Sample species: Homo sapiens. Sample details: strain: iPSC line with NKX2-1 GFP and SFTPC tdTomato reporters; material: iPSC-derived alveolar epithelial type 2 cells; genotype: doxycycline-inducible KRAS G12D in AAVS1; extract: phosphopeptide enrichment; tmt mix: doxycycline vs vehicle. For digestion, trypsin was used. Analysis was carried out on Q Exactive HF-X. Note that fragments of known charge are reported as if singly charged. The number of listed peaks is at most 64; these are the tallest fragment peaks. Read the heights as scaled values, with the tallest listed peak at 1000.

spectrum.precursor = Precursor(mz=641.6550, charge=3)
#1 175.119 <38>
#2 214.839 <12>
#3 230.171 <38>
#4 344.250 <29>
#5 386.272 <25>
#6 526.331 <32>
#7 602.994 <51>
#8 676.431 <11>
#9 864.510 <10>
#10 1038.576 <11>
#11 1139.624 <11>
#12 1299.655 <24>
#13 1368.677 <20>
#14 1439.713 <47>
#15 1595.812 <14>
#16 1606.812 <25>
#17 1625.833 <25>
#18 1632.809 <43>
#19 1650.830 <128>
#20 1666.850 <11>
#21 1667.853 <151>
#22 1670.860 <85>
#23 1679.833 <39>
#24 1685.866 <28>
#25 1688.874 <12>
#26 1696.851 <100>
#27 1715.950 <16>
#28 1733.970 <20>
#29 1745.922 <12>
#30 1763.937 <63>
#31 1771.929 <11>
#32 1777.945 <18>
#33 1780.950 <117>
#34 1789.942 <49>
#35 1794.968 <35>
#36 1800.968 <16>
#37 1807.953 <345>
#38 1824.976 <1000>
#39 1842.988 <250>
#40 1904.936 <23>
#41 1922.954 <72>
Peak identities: y1 +R 175.119 | y4 +GSK[TMT6plex] 676.431 | y6 +TS 864.510 | y8 +SS 1038.576 | y9 +T 1139.624 | y10 +C[Carbamidomethyl] 1299.655 | b1 +[TMT6plex]-R 386.272 | y11-H3PO4 1368.677 | y12-H3PO4 1439.713 | b3-H3PO4 526.331 | precursor 1922.954 | tag ion 230.171
Ranked matches: {"[TMT6plex]-RAS[Phospho]C[Carbamidomethyl]TSSTSGSK[TMT6plex]R": "90%"}
Mods: a TMT 6/10/11-plex tag on the N-terminus, phosphorylation on S3, carbamidomethylation on C4 and a TMT 6/10/11-plex tag on K12 | Chemical formula: C67[13C]8H134N23[15N]2O29PS | Calculated mass: 1921.9447 Da | Mass error: -0.8 ppm | Explained intensity: 11% | Backbone bonds with an ion: 7 of 12 | Organism: Homo sapiens | Residues whose order the peaks leave open: A2-S3, T8-S9, G10-K12